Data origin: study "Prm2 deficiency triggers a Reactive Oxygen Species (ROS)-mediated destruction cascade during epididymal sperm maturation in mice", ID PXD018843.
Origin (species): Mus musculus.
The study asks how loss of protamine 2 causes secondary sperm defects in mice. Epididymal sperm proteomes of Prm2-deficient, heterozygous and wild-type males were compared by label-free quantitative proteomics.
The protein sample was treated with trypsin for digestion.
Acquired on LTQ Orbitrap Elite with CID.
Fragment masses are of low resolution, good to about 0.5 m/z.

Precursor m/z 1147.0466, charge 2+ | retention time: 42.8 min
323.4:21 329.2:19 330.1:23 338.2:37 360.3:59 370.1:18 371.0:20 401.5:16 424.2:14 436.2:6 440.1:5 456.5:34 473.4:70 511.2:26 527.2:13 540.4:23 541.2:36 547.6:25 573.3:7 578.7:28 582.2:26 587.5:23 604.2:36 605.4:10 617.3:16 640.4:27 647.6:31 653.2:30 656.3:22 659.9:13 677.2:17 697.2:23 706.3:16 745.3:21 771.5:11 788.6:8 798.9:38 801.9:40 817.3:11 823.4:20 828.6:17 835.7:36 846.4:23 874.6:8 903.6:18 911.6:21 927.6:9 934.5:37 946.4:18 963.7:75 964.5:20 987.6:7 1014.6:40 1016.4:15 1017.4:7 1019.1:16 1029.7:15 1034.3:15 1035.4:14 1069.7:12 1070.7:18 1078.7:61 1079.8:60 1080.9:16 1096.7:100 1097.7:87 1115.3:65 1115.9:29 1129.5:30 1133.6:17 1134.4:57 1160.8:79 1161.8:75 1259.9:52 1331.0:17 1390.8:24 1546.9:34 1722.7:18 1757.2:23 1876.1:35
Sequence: AEAM(ox)QEASEAVPSGM(ox)LSVLGQR
Assignment confidence: very likely, 90%
Molecular formula: C93H157N27O36S2 | Calculated monoisotopic mass: 2292.0726 Da | Error: +2.6 ppm | Explained intensity: 16% | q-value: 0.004 | Organism: Mus musculus | Order not shown by the fragments: A1-A7, S8-A10, P12-V18, G20-R22
Marked peaks: y3 = 360.3 | y4 = 473.4 | b8-NH3 = 817.3 | b9-NH3 = 946.4 | b10-H2O = 1016.4 | b11 = 1133.6 | y11 = 1160.8 | y12 = 1259.9 | y15 = 1546.9